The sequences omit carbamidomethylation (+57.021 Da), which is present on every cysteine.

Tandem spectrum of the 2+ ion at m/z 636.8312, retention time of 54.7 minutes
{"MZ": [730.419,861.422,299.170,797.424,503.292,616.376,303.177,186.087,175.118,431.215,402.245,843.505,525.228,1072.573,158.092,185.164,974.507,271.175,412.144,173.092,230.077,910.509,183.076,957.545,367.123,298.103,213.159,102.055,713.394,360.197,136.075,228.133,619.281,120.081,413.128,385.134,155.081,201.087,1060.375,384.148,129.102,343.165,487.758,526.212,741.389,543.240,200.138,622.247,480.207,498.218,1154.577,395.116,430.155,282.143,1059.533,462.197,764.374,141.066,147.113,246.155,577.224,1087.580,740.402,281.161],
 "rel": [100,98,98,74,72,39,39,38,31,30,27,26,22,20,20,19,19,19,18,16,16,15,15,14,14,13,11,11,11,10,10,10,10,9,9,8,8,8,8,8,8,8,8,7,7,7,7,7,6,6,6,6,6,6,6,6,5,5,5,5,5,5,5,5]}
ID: EADNLNITVGAR [99%]
Modifications: none; Chemical formula: C52H89N17O20; Explained intensity: 48%; Order not shown by the fragments: E1-A2
Peaks accounted for:
175.118  y1 +R
246.155  y2 +A
303.177  y3 +G
402.245  y4 +V
503.292  y5 +T
616.376  y6 +I
730.419  y7 +N
843.505  y8 +L
957.545  y9 +N
1072.573  y10 +D
201.087  b2 +EA
430.155  b4 +DN
543.240  b5 +L
158.092  y1-NH3
713.394  y7-NH3
183.076  b2-H2O
298.103  b3-H2O
412.144  b4-H2O
413.128  b4-NH3
525.228  b5-H2O
526.212  b5-NH3
102.055  a1
173.092  a2
200.138  NL-CO internal
228.133  NL internal
230.077  DN internal

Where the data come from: The sample was obtained from Marchantia polymorpha. Recorded for this sample: run type: fraction series; material: thallus with rhizoids; pooled conditions: Tak-1, Tak-2, Mpfer-1, Mpmri-1; extract: strong cation exchange fractionation; fraction: SCX fraction 5. The proteins underwent trypsin digestion. The peptide ions were fragmented by HCD; the mass spectrometer was Q Exactive Plus.